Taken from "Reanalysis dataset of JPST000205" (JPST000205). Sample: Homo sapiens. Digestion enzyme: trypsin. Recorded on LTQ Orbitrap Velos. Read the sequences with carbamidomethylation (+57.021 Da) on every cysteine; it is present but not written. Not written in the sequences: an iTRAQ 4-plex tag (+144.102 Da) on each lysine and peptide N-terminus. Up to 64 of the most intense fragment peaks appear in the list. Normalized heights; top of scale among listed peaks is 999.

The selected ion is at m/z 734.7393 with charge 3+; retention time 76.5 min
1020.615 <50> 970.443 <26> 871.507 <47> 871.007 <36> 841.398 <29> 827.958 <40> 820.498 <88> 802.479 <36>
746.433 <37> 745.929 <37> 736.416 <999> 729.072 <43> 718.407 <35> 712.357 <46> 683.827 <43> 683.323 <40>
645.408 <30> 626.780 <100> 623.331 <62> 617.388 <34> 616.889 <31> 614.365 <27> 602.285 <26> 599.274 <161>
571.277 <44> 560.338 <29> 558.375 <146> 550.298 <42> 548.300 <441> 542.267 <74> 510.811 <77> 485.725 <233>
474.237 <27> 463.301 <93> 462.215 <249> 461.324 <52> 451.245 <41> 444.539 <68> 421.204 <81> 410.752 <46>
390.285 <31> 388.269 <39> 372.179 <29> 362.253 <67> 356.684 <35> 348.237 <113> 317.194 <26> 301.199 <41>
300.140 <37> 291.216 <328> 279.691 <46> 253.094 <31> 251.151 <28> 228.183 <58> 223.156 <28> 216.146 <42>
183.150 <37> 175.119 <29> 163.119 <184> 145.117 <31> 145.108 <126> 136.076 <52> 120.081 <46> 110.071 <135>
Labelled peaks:
291.216 y1 +K
451.245 y2 +C
548.300 y3 +P
820.498 y4 +K
410.752 y4(2+)
1020.615 y6 +SL
510.811 y6(2+)
616.889 y8(2+) +LV
745.929 y10(2+) +EE
802.479 y11(2+) +I
871.007 y12(2+) +H
216.146 b1 +A
462.215 b3 +MD
599.274 b4 +H
300.140 b4(2+)
712.357 b5 +I
356.684 b5(2+)
841.398 b6 +E
421.204 b6(2+)
970.443 b7 +E
485.725 b7(2+)
542.267 b8(2+) +L
827.958 b12(2+)
571.277 a4
729.072 p-NH3(3+)
223.156 internal HI-CO
251.151 internal HI
253.094 internal DH
372.179 internal IEE
110.071 H immonium
145.108 cleaved tag
617.388 y8(2+)+i
746.433 y10(2+)+i
871.507 y12(2+)+i
ID: AMDHIEELVSLKPCK [99%]
Theoretical neutral mass: 2201.1914 Da; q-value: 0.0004; Protein match: Vacuolar protein sorting-associated protein 8 homolog (VPS8, Q8N3P4); Position in protein: 961-975; Order taken from the database: M2-D3, S10-L11